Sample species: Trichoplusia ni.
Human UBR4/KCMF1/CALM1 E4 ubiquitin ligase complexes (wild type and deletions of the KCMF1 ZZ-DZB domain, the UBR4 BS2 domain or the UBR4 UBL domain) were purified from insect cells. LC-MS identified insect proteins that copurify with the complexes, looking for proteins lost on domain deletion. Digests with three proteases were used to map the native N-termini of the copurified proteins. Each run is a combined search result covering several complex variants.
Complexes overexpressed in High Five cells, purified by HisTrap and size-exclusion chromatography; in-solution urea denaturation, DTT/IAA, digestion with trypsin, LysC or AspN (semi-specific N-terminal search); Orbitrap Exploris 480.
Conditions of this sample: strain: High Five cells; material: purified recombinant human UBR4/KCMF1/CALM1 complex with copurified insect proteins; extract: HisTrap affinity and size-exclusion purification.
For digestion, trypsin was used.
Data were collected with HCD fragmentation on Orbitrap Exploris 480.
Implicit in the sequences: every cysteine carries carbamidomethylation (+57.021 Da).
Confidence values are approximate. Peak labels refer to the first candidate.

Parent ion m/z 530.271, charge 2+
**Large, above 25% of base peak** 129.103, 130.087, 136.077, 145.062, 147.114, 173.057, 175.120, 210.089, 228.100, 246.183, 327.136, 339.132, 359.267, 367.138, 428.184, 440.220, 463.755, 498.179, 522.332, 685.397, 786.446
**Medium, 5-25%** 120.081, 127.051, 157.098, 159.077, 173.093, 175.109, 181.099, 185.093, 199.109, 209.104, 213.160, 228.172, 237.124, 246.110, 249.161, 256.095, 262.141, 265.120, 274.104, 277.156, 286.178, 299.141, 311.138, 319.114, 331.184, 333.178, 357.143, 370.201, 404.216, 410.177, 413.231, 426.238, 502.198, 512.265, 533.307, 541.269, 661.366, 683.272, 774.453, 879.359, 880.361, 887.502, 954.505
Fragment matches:
mz,ion
147.114,y1 +K
246.183,y2 +V
359.267,y3 +L
522.332,y4 +Y
685.397,y5 +Y
786.446,y6 +T
887.502,y7 +T
173.057,b2 +DG
274.104,b3 +T
129.103,y1-H2O
130.087,y1-NH3
228.172,y2-H2O
463.755,y8-H2O++
256.095,b3-H2O
357.143,b4-H2O
683.272,b6-H2O
145.062,a2
246.110,a3
159.077,internal GT
213.160,internal LV
237.124,internal TY-CO
249.161,internal YL-CO
265.120,internal TY
277.156,internal YL
299.141,internal YY-CO
327.136,internal YY
410.177,internal TYY-H2O
428.184,internal TYY
440.220,internal YYL
541.269,internal TYYL
136.077,immonium Y
Match: DGTTYYLVK - almost certain, 99%
Backbone bonds with an ion: 7 of 8; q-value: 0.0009; Protein match: Chromodomain-helicase-DNA-binding protein Mi-2 homolog isoform X1 (LOC113504594, A0A7E5WPT3); Position in protein: 622-630; Organism: Trichoplusia ni; Neutral mass: 1058.527 Da; Stretches of unproven order: D1-G2